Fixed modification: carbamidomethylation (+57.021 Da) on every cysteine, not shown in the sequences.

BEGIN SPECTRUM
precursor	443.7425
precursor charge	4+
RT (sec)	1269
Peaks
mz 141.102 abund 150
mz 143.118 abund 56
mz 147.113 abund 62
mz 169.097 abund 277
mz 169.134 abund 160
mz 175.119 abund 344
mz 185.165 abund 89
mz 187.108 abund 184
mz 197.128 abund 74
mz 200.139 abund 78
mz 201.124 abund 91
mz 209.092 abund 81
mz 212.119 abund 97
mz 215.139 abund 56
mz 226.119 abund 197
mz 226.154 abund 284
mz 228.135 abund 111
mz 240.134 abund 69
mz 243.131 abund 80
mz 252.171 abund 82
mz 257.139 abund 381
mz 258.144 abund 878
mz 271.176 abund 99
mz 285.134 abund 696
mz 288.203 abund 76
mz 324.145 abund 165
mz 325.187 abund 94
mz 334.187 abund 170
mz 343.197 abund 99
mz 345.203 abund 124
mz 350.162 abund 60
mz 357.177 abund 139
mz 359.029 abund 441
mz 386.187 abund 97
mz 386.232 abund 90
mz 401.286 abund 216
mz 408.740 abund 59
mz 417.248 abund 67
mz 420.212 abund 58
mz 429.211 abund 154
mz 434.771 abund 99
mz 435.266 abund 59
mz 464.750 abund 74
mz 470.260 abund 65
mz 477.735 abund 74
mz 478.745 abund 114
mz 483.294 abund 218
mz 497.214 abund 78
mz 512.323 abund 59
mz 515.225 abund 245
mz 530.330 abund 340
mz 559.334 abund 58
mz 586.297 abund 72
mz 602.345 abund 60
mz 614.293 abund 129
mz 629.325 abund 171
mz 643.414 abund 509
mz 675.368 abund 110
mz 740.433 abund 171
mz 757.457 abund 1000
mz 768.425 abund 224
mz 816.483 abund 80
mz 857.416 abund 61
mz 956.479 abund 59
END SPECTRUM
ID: HFTEVKDVPVHPKPAA [high]
Molecular formula: C82H126N22O22
Calculated monoisotopic mass: 1770.9417 Da
Precursor neutral mass: 1770.941 Da
Order not shown by the fragments: H1-F2, K6-D7, P9-H11, P12-K13, P14-A16
Explained peaks:
mz,ion
258.144,y(3)
483.294,y(5)
408.740,y(8)++
285.134,b(2)
386.187,b(3)
515.225,b(4)
614.293,b(5)
857.416,b(7)
429.211,b(7)++
956.479,b(8)
478.745,b(8)++
240.134,y(3)-H2O
497.214,b(4)-H2O
257.139,a(2)
586.297,a(5)
334.187,PVH internal
343.197,VKD internal
559.334,PVHPK internal

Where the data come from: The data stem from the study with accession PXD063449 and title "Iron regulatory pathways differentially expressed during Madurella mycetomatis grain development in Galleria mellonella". The material is from Madurella mycetomatis. Conditions of this sample: strain: MM55; material: mycelia; treatment: iron limitation; time: 7 days; medium: iron-deplete yeast nitrogen base with glucose and glutamine, pH 6.5; extract: SDS lysate, FASP tryptic digest. Cleavage enzyme: trypsin. For these measurements the instrument was Q Exactive and fragmentation was done by HCD.